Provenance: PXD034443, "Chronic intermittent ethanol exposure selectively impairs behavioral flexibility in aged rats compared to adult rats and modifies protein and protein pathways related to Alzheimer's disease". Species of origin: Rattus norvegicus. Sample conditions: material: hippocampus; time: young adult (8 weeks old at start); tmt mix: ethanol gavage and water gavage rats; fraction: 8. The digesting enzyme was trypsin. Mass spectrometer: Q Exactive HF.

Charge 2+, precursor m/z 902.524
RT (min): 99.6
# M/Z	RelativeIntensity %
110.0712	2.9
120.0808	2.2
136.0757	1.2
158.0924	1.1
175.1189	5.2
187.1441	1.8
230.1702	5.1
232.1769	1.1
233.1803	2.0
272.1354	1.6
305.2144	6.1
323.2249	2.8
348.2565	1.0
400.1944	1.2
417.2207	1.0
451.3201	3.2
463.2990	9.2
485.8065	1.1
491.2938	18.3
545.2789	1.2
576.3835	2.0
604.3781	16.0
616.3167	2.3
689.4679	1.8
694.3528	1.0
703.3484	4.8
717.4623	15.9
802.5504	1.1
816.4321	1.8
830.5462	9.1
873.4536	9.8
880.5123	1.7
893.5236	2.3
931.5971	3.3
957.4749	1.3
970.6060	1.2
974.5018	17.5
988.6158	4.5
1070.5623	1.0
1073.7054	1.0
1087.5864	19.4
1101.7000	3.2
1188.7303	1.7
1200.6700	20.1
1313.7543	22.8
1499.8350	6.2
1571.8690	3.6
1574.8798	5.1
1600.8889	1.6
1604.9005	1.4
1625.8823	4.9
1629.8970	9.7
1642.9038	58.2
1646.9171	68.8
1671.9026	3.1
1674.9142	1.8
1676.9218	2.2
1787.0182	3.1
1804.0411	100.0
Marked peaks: 158.0924 (y1-NH3); 175.1189 (y1); 272.1354 (y2-NH3); 305.2144 (intact tag); 400.1944 (y3-NH3); 417.2207 (y3); 463.2990 (a1); 491.2938 (b1); 545.2789 (y4); 576.3835 (a2); 604.3781 (b2); 616.3167 (y5); 689.4679 (a3); 703.3484 (y6); 717.4623 (b3); 802.5504 (a4); 816.4321 (y7); 830.5462 (b4); 873.4536 (y8); 893.5236 (p-H2O++); 931.5971 (b5); 957.4749 (y9-NH3); 970.6060 (b6-H2O); 974.5018 (y9); 988.6158 (b6); 1070.5623 (y10-NH3); 1073.7054 (a7); 1087.5864 (y10); 1101.7000 (b7); 1188.7303 (b8); 1200.6700 (y11); 1313.7543 (y12); 1804.0411 (p)
Best hit: (tmtpro)-WLLLTGISAQQNR [secure, 99%]
Modifications: a TMTpro tag on the N-terminus
Elemental formula: C75[13C]7H135N21[15N]2O22
Explained intensity: 61%
Cleavages seen: 11 of 12
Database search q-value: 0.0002
Stretches of unproven order: Q11-N12